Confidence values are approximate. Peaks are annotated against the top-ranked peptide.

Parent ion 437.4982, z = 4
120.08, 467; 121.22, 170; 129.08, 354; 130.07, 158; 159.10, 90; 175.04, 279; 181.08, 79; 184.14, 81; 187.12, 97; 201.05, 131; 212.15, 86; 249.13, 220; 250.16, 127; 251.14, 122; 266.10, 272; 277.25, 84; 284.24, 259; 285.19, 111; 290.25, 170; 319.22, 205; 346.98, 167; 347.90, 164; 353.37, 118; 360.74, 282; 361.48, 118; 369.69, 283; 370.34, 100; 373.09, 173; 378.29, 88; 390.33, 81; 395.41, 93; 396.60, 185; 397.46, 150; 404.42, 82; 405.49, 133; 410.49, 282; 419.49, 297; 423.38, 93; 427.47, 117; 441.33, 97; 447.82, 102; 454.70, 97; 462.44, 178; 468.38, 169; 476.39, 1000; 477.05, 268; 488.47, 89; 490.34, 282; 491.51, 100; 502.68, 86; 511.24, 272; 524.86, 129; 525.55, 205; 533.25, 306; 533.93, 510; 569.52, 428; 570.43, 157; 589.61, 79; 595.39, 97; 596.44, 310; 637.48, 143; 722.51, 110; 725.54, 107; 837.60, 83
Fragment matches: y2 +HK at 284.24 | y4 +AL at 468.38 | y5 +T at 569.52 | b3 +RPV at 353.37 | b4 +H at 490.34 | b5 +F at 637.48 | b5^2+ at 319.22 | b7 +TV at 837.60 | b7^2+ at 419.49 | b8^2+ +N at 476.39 | b9^2+ +N at 533.25 | b10^2+ +I at 589.61 | a1 or y1-H2O at 129.08 | immonium F at 120.08 | b4 iso1 at 491.51 | y5 iso1 at 570.43
Potential peptides:
1. RPVHFTVNNITALHK - 0.99
Mods: none; Elemental formula: C79H127N25O20; Theoretical neutral mass: 1745.9689 Da; Intensity explained: 37%; Bonds covered: 9 of 14; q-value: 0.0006; From protein: LysR family transcriptional regulator (BK022_18770, A0A1S1NXM7); Location: 216-230; Protein's organism: Methylorubrum extorquens

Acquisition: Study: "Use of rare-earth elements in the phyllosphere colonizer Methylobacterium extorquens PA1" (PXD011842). Sample source (organism): Methylorubrum extorquens PA1. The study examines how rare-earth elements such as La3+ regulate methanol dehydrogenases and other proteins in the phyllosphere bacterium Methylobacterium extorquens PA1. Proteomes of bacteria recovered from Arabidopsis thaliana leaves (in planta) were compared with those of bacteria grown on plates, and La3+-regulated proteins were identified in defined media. Experimental condition: strain: PA1; material: bacterial cells. Proteolysis: trypsin. The instrument in this experiment was Orbitrap Fusion; ions were fragmented by HCD. Fragment tolerance: 0.5 m/z.